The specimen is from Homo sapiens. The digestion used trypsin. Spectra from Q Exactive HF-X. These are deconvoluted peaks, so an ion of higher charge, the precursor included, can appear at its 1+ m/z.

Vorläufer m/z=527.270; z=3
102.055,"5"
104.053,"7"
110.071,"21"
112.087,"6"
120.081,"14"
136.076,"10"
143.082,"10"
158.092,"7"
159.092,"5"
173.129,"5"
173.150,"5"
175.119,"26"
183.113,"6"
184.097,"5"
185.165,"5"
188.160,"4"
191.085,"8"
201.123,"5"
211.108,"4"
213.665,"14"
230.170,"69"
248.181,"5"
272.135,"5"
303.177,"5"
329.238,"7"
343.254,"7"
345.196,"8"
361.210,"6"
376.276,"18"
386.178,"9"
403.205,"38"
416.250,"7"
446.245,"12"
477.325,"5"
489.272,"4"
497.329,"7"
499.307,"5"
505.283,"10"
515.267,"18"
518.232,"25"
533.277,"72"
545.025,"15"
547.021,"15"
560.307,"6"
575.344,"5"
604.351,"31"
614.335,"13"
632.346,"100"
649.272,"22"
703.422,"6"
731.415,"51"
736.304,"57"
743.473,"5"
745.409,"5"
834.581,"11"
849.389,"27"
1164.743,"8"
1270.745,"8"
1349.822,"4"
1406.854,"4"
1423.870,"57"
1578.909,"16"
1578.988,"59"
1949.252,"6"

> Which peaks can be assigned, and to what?
- 175.119: y(1) +R
- 403.205: y(3) +NN
- 518.232: y(4) +D
- 649.272: y(5) +M
- 736.304: y(6) +S
- 849.389: y(7) +L
- 345.196: b(1) +[TMT6plex]-D
- 446.245: b(2) +T
- 533.277: b(3) +S
- 632.346: b(4) +V
- 731.415: b(5) +V
- 158.092: y(1)-NH3
- 272.135: y(2)-NH3
- 386.178: y(3)-NH3
- 515.267: b(3)-H2O
- 614.335: b(4)-H2O
- 505.283: a(3)
- 604.351: a(4)
- 703.422: a(5)
- 173.129: internal-LS-CO
- 183.113: internal-LS-H2O
- 201.123: internal-LS
- 104.053: immonium M
- 112.087: immonium R-NH3
- 230.170: intact tag

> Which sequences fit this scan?
[TMT6plex]-DTSVVLSMDNNR
ID confidence: 0.99
Close rivals: -

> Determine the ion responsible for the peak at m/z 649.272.
m/z 649.272 corresponds to y(5), i.e. the last 5 residues (MDNNR), charge 1+.

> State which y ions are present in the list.
y1, y3, y4, y5, y6 and y7.

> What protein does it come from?
Keratin, type II cytoskeletal 75 (KRT75, O95678), residues 301 to 312 (shared; other genes: 8).